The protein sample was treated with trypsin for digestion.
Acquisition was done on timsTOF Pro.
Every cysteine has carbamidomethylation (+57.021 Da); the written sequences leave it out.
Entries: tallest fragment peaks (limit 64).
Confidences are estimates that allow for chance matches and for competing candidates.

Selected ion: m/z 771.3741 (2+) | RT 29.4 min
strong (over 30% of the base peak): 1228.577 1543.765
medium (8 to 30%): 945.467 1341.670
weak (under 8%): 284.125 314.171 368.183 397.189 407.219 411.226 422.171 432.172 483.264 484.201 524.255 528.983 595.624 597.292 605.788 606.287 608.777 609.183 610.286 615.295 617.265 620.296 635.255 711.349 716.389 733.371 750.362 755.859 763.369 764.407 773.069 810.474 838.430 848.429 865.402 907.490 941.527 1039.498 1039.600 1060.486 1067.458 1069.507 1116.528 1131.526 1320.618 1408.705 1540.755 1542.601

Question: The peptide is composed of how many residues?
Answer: Its length is 14 residues.

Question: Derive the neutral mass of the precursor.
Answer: (m/z − 1.00728) × 2 = 1540.734 Da.

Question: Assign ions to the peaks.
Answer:
284.13	internal-PAD
314.17	b3
411.23	b4
597.29	b6
605.79	y11-H2O^2+
606.29	y11-NH3^2+
620.30	y5
733.37	y6
945.47	y8
1060.49	y9
1131.53	y10
1228.58	y11
1341.67	y12

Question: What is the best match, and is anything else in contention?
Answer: AELPADPDLTNETR
P(correct): 99%
Alternative assignments: -